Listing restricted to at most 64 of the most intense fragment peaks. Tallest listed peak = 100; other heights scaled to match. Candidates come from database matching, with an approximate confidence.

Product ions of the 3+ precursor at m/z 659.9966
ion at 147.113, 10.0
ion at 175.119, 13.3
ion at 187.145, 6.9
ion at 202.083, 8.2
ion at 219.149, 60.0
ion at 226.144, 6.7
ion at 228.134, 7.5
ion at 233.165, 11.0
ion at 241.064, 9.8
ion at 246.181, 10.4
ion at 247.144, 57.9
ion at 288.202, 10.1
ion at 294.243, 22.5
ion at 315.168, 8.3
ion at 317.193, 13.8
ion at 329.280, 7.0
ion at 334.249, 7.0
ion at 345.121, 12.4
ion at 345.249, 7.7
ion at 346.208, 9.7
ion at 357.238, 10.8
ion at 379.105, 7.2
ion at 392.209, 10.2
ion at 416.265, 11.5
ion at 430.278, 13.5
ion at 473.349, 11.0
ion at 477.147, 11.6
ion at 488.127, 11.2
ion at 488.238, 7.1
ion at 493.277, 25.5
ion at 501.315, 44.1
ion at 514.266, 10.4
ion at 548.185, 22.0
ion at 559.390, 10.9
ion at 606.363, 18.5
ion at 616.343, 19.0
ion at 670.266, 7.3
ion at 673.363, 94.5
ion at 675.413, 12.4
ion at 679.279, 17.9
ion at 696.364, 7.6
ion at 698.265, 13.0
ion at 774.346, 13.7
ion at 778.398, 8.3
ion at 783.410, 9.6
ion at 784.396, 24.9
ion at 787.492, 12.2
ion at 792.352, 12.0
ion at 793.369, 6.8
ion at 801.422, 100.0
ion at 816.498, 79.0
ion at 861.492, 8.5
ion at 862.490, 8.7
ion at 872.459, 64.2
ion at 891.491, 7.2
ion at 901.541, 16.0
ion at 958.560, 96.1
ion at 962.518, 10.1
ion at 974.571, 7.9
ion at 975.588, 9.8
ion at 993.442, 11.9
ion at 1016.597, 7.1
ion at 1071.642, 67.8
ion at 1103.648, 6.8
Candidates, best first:
1. EMSM(+15.99)ALLSNLAQGDALAAR [low]
2. EM(+15.99)SMALLSNLAQGDALAAR [low]
Same sequence; the site is what is uncertain.
Species: Homo sapiens | Neutral mass: 1976.968 Da
Explained peaks, taking the likeliest candidate:
801.422 → y8
673.363 → y7
872.459 → y9
501.315 → y5
493.277 → y10++
784.396 → y8-NH3
548.185 → b5-H2O
616.343 → y6
679.279 → b6
317.193 → y3
774.346 → b7-H2O
430.278 → y4
175.119 → y1
993.442 → b9
477.147 → b4-H2O
392.209 → y8-H2O++
783.410 → y8-H2O
315.168 → internal-LSN
202.083 → internal-SN
228.134 → internal-NL

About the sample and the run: Sample organism: Homo sapiens. Experimental condition: strain: U2OS; treatment: hydroxyurea; time: 24 h; extract: His10-SUMO-2 conjugate purification (denaturing). Protease used: trypsin. Ions fragmented via HCD.